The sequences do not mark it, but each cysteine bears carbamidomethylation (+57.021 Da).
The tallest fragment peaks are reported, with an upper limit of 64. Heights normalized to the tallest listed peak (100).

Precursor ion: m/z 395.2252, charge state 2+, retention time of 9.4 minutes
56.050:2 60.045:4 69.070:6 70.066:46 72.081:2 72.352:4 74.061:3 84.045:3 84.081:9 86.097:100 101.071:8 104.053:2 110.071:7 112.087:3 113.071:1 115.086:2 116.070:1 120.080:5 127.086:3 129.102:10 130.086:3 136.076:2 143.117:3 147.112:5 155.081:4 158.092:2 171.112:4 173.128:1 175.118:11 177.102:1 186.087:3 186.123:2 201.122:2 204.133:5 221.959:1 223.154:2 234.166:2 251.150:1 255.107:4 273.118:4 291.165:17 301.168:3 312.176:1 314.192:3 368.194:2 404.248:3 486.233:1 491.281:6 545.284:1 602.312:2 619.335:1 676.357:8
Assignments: 147.11 (y1 +K) | 204.13 (y2 +G) | 291.17 (y3 +S) | 404.25 (y4 +I) | 491.28 (y5 +S) | 619.34 (y6 +Q) | 676.36 (y7 +G) | 171.11 (b2 +IG) | 129.10 (y1-H2O) | 130.09 (y1-NH3) | 186.12 (y2-H2O) | 602.31 (y6-NH3) | 301.17 (y6-H2O++) | 368.19 (b4-H2O) | 143.12 (a2) | 158.09 (int GQ-CO) | 173.13 (int SI-CO) | 186.09 (int GQ) | 201.12 (int SI) | 255.11 (int GQS-H2O) | 273.12 (int GQS) | 60.05 (immonium S) | 84.05 (immonium Q-NH3) | 84.08 (immonium K-NH3) | 86.10 (immonium L/I) | 101.07 (immonium Q)
Best hit: IGQSISGK
Confidence: 99%
Formula: C33H60N10O12
Theoretical neutral mass: 788.4392 Da
Backbone bonds with an ion: 7 of 7
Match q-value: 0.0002
Source protein: ANTAR domain-containing protein (NITMOv2_1249, A0A0K2GAP7)
Protein positions: 259-266
Neutral mass: 788.436 Da

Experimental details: The sample derives from Nitrospira moscoviensis. Sample conditions: run type: fraction series; strain: M-1; genome: NZ_CP011801.1; material: cells; medium: NOB mineral salts medium with nitrite; setting: membrane bioreactor, steady state; extract: soluble protein fraction, high pH reversed-phase fractionated; fraction: high pH fraction 3. Proteins were cut into peptides with trypsin. Instrument used: Q Exactive.